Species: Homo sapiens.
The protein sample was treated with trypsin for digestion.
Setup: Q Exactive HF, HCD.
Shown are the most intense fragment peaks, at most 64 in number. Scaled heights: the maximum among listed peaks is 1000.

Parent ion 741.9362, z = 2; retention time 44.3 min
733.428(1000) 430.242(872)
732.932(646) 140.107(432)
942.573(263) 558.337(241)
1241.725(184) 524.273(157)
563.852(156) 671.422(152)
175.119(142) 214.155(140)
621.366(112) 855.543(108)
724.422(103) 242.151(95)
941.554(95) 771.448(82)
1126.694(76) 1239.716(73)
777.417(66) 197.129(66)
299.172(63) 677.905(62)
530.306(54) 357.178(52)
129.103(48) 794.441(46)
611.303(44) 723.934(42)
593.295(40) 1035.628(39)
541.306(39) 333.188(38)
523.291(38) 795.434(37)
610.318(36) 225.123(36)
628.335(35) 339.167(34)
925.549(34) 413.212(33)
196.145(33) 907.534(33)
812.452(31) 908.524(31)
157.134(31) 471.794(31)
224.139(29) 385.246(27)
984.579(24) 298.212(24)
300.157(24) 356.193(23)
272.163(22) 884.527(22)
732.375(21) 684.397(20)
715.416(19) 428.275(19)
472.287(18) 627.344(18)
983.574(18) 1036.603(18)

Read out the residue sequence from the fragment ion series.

Charge 2+ and m/z 741.9362 put the neutral mass of the precursor at 1481.858 Da.

The y series goes from the C-terminus, and its starting value is water plus a proton (19.018):
y1 175.119: +156.101 = R
y3 333.188: +158.069 = tentatively A + S, or G + T, order unknown
y4 430.242: +97.054 = P
y5 558.337: +128.095 = K
y6 671.422: +113.085 = L/I
y? 855.543: +184.121 = tentatively A + L/I, order unknown
y? 942.573: +87.030 = S
y? 1126.694: +184.121 = tentatively A + L/I, order unknown
y? 1241.725: +115.031 = D
Intact peptide (MH+) less the final y ion: 241.14 = tentatively L/I + Q, order unknown

b series (read from the N-terminus; start 1.007, a proton):
b2 242.151: +241.144 = tentatively L/I + Q, order unknown
b3 357.178: +115.027 = D
b? 628.335: +271.157 = an unresolved gap
b? 812.452: +184.117 = tentatively A + L/I, order unknown

Putting the steps together: [gap 241.144]D[gap 184.121]S[gap 184.117]LKP[gap 158.069]R. This is not a full sequence. Each L may be isoleucine.

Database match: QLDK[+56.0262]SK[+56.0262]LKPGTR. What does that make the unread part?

241.144 = QL (calculated 241.143)
184.121 = K[+56.0262] (calculated 184.121)
184.117 = K[+56.0262] (calculated 184.121)
158.069 = GT (calculated 158.069)
Its calculated mass is 1481.857 Da, and the precursor gives 1481.858.

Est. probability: 90%
Ion assignments: 175.119 = y1; 214.155 = a2; 224.139 = b2-H2O; 225.123 = b2-NH3; 242.151 = b2; 272.163 = int K[+56.0262]S; 298.212 = int K[+56.0262]L; 300.157 = int DK[+56.0262]; 333.188 = y3; 339.167 = b3-H2O; 357.178 = b3; 385.246 = int SK[+56.0262]L; 413.212 = y4-NH3; 428.275 = y7²⁺; 430.242 = y4; 471.794 = y8²⁺; 523.291 = b4-H2O; 524.273 = b4-NH3; 558.337 = y5; 563.852 = y9²⁺; 610.318 = b5-H2O; 611.303 = b5-NH3; 621.366 = y10²⁺; 628.335 = b5; 671.422 = y6; 677.905 = y11²⁺; 732.932 = precursor-H2O²⁺; 733.428 = precursor-NH3²⁺; 794.441 = b6-H2O; 795.434 = b6-NH3; 812.452 = b6; 855.543 = y7; 907.534 = b7-H2O; 942.573 = y8; 1035.628 = b8-H2O; 1036.603 = b8-NH3; 1126.694 = y9; 1241.725 = y10